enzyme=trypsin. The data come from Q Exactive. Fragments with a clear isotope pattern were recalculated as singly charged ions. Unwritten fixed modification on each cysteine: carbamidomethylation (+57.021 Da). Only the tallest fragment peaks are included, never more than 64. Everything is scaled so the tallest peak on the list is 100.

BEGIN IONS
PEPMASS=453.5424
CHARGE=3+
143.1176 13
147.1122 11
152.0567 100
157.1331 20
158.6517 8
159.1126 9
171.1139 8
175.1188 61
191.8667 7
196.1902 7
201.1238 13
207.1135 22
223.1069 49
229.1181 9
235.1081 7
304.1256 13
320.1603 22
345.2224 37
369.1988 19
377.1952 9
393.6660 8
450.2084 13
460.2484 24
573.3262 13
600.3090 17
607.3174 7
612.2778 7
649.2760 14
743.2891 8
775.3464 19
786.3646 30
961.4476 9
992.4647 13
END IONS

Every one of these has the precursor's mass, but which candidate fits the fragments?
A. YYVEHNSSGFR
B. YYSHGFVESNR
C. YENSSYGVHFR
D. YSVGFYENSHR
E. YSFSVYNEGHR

E fits best.

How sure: 0.99
Peak annotations: [(175.1188, "y1"), (369.1988, "y3"), (612.2778, "y5"), (775.3464, "y6"), (961.4476, "y8"), (223.1069, "a2")]